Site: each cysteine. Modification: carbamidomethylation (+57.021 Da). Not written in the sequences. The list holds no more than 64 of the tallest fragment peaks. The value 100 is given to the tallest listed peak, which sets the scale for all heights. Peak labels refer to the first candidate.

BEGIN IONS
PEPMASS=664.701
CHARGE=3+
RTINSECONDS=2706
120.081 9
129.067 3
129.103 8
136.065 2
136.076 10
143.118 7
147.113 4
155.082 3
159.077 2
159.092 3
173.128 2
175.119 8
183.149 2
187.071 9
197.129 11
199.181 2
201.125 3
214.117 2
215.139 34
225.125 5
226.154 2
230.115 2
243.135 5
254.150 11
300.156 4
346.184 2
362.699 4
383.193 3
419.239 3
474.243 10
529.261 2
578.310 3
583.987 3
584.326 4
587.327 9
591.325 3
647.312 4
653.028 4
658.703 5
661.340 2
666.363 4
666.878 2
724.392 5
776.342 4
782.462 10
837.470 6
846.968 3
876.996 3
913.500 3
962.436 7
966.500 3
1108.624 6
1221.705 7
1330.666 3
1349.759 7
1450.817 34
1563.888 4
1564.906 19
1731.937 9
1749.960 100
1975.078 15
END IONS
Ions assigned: internal GE-CO 159.077 | y(1) 175.119 | internal GE 187.071 | a(2) 215.139 | b(2)-H2O 225.125 | internal TQ 230.115 | b(2) 243.135 | b(3) 300.156 | y(3) 346.184 | y(6)^2 362.699 | y(7)^2 419.239 | y(4) 474.243 | b(10)^2 578.310 | y(5) 587.327 | precursor-H2O^3 658.703 | y(11)-NH3^2 666.878 | y(6) 724.392 | y(13)^2 782.462 | y(7) 837.470 | y(14)^2 846.968 | y(8) 966.500 | y(9) 1108.624 | y(10) 1221.705 | y(11) 1349.759 | y(12) 1450.817 | y(13) 1563.888 | y(15)-H2O 1731.937 | y(15) 1749.960
First choice: EIGELTQLK(me)ELHIQGNR, 85%
Mods: methylation on K9
Chemical formula: C86H146N26O28
Calculated monoisotopic mass: 1991.0800 Da
Cleavages seen: 14 of 16
Source protein: Ras suppressor protein 1 (RSU1, Q15404)
Residues: 175-191
Protein's organism: Homo sapiens
Measured neutral mass: 1991.081 Da
Order taken from the database: E1-I2, G15-N16

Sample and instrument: Sample origin: Homo sapiens. The study compares the glomerular proteome of two forms of C3 glomerulopathy, dense deposit disease and C3 glomerulonephritis, to explain why deposits appear dense only in dense deposit disease. Glomeruli were laser-microdissected from kidney biopsies of patient cases and controls and analysed by label-free LC-MS/MS. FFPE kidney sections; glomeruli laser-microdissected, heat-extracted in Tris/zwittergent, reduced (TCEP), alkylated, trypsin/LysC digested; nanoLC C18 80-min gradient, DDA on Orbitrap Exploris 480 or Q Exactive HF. Conditions of this sample: material: laser-microdissected glomeruli (FFPE kidney biopsy). Digestion protease: trypsin.